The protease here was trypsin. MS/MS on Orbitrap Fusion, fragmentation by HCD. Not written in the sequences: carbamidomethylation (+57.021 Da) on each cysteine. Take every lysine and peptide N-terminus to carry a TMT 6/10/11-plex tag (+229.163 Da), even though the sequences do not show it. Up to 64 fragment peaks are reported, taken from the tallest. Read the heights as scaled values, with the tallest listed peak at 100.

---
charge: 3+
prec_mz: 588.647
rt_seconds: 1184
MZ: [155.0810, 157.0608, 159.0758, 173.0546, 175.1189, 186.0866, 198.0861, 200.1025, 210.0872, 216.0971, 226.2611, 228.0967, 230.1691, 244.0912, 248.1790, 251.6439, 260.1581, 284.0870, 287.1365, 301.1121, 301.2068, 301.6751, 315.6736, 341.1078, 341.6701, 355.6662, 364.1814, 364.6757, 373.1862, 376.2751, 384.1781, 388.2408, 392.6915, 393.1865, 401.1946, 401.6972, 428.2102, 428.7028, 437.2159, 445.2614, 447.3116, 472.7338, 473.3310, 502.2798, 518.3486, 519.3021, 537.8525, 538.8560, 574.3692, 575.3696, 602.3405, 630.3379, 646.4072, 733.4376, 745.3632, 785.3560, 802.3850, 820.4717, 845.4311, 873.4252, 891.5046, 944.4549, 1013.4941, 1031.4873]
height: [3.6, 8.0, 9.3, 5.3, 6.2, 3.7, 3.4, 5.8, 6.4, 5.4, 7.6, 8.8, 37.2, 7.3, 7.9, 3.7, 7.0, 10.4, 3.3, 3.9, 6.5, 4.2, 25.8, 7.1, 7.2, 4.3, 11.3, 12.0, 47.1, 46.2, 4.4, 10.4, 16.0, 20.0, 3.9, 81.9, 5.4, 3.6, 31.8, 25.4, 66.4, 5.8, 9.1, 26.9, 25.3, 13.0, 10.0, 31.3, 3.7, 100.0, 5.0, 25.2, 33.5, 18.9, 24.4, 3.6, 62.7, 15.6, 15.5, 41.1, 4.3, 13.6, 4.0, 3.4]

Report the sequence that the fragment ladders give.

The precursor's neutral mass is 1762.919 Da, given m/z 588.647 and charge 3+.

y ladder, starting at 19.018 for water plus a proton, read from the C-terminus:
y1 376.2751: +357.2573 = K(+229.16)
y2 447.3116: +71.0365 = A
y3 518.3486: +71.0370 = A
y4 575.3696: +57.0210 = G
y5 646.4072: +71.0376 = A
y6 733.4376: +87.0304 = S
y7 820.4717: +87.0341 = S
y8 891.5046: +71.0329 = A
What remains between the final y ion and the whole peptide (MH+)? 872.42 = a gap that this step does not resolve

Take a proton (1.007) as the start and read the b series from the N-terminus:
b1 301.2068: +300.1995 = A with the terminal +229.16
b2 388.2408: +87.0340 = S
b3 445.2614: +57.0206 = G
b4 502.2798: +57.0184 = G
b5 630.3379: +128.0581 = Q
b6 745.3632: +115.0253 = D
b7 802.3850: +57.0218 = G
b8 873.4252: +71.0402 = A
b9 944.4549: +71.0297 = A
b10 1031.4873: +87.0324 = S

ASGGQDGAASSAGAAK, calculated mass 1762.922 Da, is the peptide that was matched.

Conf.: 0.99
Fragment ions: y4 = 575.3696 | y2 = 447.3116 | b7 = 802.3850 | y1 = 376.2751 | b8 = 873.4252 | whole tag = 230.1691 | y5 = 646.4072 | b4 = 502.2798 | b3 = 445.2614 | y3 = 518.3486 | b5 = 630.3379 | b6 = 745.3632 | y6 = 733.4376 | y7 = 820.4717 | a8 = 845.4311 | b9 = 944.4549 | b2 = 388.2408 | internal AS = 159.0758 | internal QD = 244.0912 | b1 = 301.2068 | internal GAA = 200.1025 | internal SAG = 216.0971 | internal DG = 173.0546 | a5 = 602.3405 | y8 = 891.5046 | b10-18 = 1013.4941 | internal GQD = 301.1121 | internal GQ = 186.0866 | b7-17 = 785.3560 | b10 = 1031.4873 | internal SAG-18 = 198.0861 | internal GAAS = 287.1365